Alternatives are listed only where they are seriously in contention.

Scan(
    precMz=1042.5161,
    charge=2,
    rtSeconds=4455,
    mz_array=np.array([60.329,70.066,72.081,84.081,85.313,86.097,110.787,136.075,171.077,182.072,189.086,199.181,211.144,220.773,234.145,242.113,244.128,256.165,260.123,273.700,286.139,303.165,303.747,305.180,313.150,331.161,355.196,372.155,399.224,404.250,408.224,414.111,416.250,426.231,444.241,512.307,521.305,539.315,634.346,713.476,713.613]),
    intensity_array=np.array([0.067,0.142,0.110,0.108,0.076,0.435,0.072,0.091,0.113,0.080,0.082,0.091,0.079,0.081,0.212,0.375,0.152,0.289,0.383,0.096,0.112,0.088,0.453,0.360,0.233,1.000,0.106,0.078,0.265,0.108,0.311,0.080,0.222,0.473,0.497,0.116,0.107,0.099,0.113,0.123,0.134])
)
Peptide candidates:
1. STAALLGQDAYDLMTEVASK, 0.90
Mods: none
Formula: C89H146N22O33S
Error: +1.6 ppm
Neutral mass: 2083.018 Da
Assignments: Imm-V at 72.081; Imm-K-NH3 at 84.081; Imm-L/I at 86.097; Imm-Y at 136.075; b2-H2O at 171.077; b2 at 189.086; y2 at 234.145; b3-H2O at 242.113; internal-TAA at 244.128; internal-AAL at 256.165; b3 at 260.123; a4 at 303.165; y3 at 305.180; b4-H2O at 313.150; b4 at 331.161; y4 at 404.250; a5 at 416.250; b5-H2O at 426.231; b5 at 444.241; b6-H2O at 539.315; y6 at 634.346

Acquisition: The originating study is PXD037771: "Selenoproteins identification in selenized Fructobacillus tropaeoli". The sample was prepared from Fructobacillus tropaeoli. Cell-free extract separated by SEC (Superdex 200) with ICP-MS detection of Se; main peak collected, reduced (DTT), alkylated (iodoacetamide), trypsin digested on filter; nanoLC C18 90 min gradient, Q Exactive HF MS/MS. Sample details: strain: CRL 2034; material: cell-free extract; medium: MRSf; time: 24 h growth; extract: size-exclusion chromatography selenium peak fraction, trypsin digest. Digest: trypsin. Peptides were fragmented with HCD and the spectra were recorded on Q Exactive HF.